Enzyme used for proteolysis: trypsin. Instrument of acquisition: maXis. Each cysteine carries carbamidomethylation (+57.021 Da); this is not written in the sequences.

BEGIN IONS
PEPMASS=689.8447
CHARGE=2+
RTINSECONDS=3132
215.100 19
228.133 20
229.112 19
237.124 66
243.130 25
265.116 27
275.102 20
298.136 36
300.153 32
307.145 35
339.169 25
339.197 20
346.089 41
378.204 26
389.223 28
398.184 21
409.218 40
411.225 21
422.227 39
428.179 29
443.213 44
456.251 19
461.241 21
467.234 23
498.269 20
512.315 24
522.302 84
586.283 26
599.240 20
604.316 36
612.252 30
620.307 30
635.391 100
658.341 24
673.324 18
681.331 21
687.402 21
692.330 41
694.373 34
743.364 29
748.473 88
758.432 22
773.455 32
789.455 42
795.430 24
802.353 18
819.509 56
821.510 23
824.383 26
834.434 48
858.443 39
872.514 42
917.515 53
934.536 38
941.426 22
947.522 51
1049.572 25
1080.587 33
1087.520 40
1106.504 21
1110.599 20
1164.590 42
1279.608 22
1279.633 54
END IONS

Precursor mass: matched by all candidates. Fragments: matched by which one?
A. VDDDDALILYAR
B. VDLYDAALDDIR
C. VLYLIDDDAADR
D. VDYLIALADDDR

Option: A; peptide: VDDDDALILYAR. The counts of b and y ions that match are 10 for A, 3 for B, 1 for C and 3 for D.

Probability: 0.99
Peak labels: {"215.100": "b2", "300.153": "DAL internal", "346.089": "DDD internal", "409.218": "y3", "522.302": "y4", "635.391": "y5", "681.331": "p-17^2+", "748.473": "y6", "819.509": "y7", "917.515": "y8-17", "934.536": "y8", "1049.572": "y9", "1164.590": "y10", "1279.608": "y11"}